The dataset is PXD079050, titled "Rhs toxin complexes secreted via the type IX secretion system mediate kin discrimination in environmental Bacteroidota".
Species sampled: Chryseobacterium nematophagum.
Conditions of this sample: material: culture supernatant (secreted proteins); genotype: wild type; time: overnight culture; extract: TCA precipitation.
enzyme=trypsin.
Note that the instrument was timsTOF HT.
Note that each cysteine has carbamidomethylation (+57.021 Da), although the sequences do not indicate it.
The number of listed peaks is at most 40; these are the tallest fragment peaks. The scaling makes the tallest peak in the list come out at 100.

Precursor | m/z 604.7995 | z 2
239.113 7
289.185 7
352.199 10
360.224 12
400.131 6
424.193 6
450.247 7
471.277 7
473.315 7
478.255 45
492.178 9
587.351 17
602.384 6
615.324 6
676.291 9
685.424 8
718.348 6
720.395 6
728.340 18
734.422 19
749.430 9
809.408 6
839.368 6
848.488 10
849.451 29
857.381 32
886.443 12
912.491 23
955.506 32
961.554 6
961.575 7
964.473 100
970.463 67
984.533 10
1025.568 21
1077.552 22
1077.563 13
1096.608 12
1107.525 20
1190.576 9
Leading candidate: MLDDFNIAAAK
Confidence: very high
PTMs: none
Calculated mass: 1207.5907 Da
Mass error: -5.2 ppm
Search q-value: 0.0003
Protein match: SnoaL-like domain-containing protein (D1632_09170, A0A3M7LCG9)
Protein positions: 39-49
Taxon: Chryseobacterium nematophagum
Stretches of unproven order: A9-K11
Labelled peaks: 289.185 (y3), 360.224 (y4), 473.315 (y5), 587.351 (y6), 734.422 (y7), 849.451 (y8), 964.473 (y9), 1077.552 (y10)
Probably co-isolated: IAIYM[Oxidation]IQTIK (2+, m/z 605.35): 602.384 (y5), 912.491 (y7), 1025.568 (y8), 1096.608 (y9)